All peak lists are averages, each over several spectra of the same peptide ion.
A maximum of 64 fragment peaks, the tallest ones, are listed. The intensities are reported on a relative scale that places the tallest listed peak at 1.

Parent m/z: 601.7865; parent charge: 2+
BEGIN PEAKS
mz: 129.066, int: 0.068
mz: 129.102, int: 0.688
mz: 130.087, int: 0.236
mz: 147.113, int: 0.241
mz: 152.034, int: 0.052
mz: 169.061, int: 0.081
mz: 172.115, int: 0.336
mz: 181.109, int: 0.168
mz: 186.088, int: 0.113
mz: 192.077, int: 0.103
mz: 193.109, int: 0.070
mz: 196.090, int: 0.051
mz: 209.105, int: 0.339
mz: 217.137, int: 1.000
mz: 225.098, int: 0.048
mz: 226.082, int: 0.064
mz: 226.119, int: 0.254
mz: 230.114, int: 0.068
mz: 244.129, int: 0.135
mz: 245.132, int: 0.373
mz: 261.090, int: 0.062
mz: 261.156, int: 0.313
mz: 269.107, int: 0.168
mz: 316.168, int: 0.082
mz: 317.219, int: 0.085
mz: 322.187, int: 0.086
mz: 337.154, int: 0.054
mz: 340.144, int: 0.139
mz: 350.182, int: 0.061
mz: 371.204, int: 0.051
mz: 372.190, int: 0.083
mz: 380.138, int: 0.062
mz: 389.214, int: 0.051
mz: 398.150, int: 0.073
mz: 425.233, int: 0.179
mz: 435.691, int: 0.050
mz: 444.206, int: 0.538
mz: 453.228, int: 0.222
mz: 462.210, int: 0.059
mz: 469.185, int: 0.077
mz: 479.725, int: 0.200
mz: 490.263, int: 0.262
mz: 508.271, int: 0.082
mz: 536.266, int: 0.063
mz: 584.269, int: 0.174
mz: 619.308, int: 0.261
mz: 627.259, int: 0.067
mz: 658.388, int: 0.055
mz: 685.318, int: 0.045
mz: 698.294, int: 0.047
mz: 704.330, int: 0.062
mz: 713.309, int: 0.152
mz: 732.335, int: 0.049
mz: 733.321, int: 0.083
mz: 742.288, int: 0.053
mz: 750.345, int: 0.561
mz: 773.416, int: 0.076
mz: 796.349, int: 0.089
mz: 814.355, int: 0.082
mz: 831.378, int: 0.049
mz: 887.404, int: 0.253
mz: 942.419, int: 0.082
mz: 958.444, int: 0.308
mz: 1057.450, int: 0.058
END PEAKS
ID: MLAHMETQNK (confident)
Modifications: none | Molecular formula: C49H83N15O16S2 | Bonds covered: 9 of 9 | Protein: Periplasmic chaperone Spy (spy, P77754) | Order taken from the database: none
Peak assignments:
217.137 a2
129.102 y1-H2O
750.345 y6
444.206 y7 2+
245.132 b2
209.105 internal AH
261.156 y2
958.444 y8
490.263 y4
619.308 y5
887.404 y7
147.113 y1
130.087 y1-NH3
453.228 b4
479.725 y8 2+
425.233 a4
584.269 b5
181.109 internal AH-CO
269.107 internal HM
713.309 b6
340.144 internal AHM
244.129 y2-NH3
796.349 b7-H2O
322.187 internal LAH
372.190 y3-NH3
733.321 y6-NH3
942.419 b8
316.168 b3
814.355 b7
469.185 internal AHME
398.150 internal HME
230.114 internal TQ
536.266 y9 2+
380.138 internal HME-H2O
261.090 internal ME
389.214 y3
371.204 y3-H2O
435.691 y7-NH3 2+
732.335 y6-H2O
685.318 a6

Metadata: The specimen is from Escherichia coli. Fragmentation technique: HCD.